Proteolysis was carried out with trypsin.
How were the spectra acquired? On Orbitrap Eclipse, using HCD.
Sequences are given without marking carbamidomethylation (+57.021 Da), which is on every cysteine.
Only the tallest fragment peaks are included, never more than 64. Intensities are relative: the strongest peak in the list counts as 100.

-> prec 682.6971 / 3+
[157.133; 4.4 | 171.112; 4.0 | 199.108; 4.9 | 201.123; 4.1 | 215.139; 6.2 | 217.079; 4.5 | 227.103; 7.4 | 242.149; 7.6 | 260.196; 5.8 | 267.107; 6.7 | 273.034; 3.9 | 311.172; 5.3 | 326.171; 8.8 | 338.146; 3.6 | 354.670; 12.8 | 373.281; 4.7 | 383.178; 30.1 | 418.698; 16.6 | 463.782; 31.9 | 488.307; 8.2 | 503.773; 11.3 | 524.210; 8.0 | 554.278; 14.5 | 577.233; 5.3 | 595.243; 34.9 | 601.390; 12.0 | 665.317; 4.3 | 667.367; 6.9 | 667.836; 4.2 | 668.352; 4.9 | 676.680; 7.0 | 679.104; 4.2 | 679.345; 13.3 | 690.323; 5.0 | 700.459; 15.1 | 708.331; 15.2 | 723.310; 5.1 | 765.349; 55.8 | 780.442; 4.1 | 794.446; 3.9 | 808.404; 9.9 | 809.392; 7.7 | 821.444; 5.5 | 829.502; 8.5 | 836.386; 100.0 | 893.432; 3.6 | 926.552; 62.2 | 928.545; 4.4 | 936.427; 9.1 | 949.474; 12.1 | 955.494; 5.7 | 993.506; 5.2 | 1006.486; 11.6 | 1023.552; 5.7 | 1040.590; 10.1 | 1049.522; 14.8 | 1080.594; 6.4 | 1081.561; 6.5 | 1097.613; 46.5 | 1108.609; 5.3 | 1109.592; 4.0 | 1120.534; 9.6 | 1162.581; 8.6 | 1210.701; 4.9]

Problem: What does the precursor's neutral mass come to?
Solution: By the relation M = (m/z − 1.00728) × 3, M is 2045.069 Da.

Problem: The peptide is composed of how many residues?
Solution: The peptide is 20 residues long.

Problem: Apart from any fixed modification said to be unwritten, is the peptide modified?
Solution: No, none.

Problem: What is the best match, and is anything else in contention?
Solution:
1) HEAGEALGAIGNPEVLDLLK (prob. 99%)

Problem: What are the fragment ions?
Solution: 260.196 [y2 +LK] | 373.281 [y3 +L] | 488.307 [y4 +D] | 601.390 [y5 +L] | 700.459 [y6 +V] | 829.502 [y7 +E] | 926.552 [y8 +P] | 463.782 [y8 2+] | 1040.590 [y9 +N] | 1097.613 [y10 +G] | 1210.701 [y11 +I] | 267.107 [b2 +HE] | 338.146 [b3 +A] | 524.210 [b5 +GE] | 595.243 [b6 +A] | 708.331 [b7 +L] | 354.670 [b7 2+] | 765.349 [b8 +G] | 383.178 [b8 2+] | 836.386 [b9 +A] | 418.698 [b9 2+] | 949.474 [b10 +I] | 1006.486 [b11 +G] | 1120.534 [b12 +N] | 1080.594 [y10-NH3] | 577.233 [b6-H2O] | 690.323 [b7-H2O] | 171.112 [internal-LG] | 199.108 [internal-PE-CO] | 227.103 [internal-PE] | 242.149 [internal-ALG] | 326.171 [internal-PEV] | 554.278 [internal-PEVLD] | 667.367 [internal-PEVLDL]

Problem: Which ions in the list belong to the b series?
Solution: b2, b3, b5, b6, b7, b8, b9, b10, b11 and b12.

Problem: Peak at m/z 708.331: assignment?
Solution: At m/z 708.331: b7, corresponding to the first 7 residues (HEAGEAL), charge 1+.

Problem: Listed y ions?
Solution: y2, y3, y4, y5, y6, y7, y8, y9, y10 and y11.